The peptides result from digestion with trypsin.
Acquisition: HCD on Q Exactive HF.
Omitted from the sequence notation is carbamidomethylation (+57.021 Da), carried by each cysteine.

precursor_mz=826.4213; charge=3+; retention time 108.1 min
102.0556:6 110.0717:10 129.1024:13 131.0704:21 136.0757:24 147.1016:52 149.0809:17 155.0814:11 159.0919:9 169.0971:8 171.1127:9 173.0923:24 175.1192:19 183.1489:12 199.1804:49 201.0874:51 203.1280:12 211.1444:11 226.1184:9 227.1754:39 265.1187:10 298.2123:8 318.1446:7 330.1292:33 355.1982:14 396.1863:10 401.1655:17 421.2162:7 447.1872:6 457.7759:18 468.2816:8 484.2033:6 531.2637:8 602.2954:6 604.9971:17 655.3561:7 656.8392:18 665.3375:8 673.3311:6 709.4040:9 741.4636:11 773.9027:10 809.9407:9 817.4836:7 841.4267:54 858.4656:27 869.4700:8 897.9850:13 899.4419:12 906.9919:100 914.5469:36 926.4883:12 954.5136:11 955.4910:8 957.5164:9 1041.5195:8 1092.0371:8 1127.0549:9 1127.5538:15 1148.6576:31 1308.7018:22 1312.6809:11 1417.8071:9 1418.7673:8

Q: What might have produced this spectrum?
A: AEEAYTPPGGSPATPHPPVYVALR (prob. 99%)

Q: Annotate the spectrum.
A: {"imm. E": 102.0556, "imm. H": 110.0717, "imm. Y": 136.0757, "int(PG)": 155.0814, "int(PA)": 169.0971, "int(VA)": 171.1127, "a2+": 173.0923, "y1+": 175.1192, "b2+": 201.0874, "int(YT)": 265.1187, "b3+": 330.1292, "int(PPGGS)": 396.1863, "b4+": 401.1655, "y8++": 457.7759, "y13++": 709.4040, "y16++": 809.9407, "y17++": 858.4656, "y18-H2O++": 897.9850, "y18++": 906.9919, "y8+": 914.5469, "y19++": 957.5164, "y10+": 1148.6576, "y13+": 1417.8071}

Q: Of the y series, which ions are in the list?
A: y1, y8, y10, y13, y16, y17, y18 and y19.